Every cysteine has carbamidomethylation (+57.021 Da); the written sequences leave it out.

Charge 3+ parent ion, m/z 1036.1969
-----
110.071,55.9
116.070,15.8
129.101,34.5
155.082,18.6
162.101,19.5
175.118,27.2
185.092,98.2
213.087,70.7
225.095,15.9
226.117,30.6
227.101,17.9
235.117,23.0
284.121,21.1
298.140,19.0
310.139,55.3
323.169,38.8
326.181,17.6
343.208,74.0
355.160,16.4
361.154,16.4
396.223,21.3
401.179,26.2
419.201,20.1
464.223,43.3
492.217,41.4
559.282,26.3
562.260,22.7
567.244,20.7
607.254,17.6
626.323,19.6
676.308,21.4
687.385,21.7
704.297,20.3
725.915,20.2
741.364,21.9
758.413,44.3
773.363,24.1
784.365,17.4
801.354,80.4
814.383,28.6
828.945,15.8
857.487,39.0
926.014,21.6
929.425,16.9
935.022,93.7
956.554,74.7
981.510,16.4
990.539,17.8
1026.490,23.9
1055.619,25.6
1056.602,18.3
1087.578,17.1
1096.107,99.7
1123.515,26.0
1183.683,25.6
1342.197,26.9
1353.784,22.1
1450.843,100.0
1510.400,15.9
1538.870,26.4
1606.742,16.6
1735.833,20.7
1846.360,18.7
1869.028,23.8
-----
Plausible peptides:
  DPPDPEAGHPPQPPHSPGLQVVVAKSEPAR, 99%
Modifications: none | Elemental formula: C137H212N40O43 | Precursor mass error: +1.8 ppm | Explained intensity: 68% | Neutral mass: 3105.569 Da | Residues whose order the peaks leave open: D1-P2, D4-H9, P10-Q12, P13-S16, G18-L19, S26-E27, P28-A29
Peak identities: 110.071 = immonium H; 155.082 = internal-PG; 175.118 = y1; 185.092 = a2; 213.087 = b2; 226.117 = internal-PQ; 227.101 = internal-PE; 235.117 = internal-HP; 298.140 = internal-PEA; 310.139 = b3; 323.169 = internal-PPQ; 326.181 = y3-NH3; 343.208 = y3; 355.160 = internal-PEAG; 396.223 = internal-PGLQ; 419.201 = internal-PPHS; 492.217 = internal-PEAGH; 559.282 = y5; 567.244 = internal-PDPEAG; 687.385 = y6; 704.297 = b7-H2O; 725.915 = y14^2; 758.413 = y7; 857.487 = y8; 926.014 = y18-H2O^2; 935.022 = y18^2; 956.554 = y9; 990.539 = y19-NH3^2; 1026.490 = b20^2; 1055.619 = y10; 1087.578 = y21-NH3^2; 1096.107 = y21^2; 1183.683 = y11; 1353.784 = y13; 1450.843 = y14; 1869.028 = y18

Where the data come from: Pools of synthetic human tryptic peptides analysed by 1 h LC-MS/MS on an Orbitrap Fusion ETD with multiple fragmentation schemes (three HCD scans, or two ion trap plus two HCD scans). Recorded for this sample: run type: standard. Which fragmentation method? HCD. Origin: chemical peptide synthesis.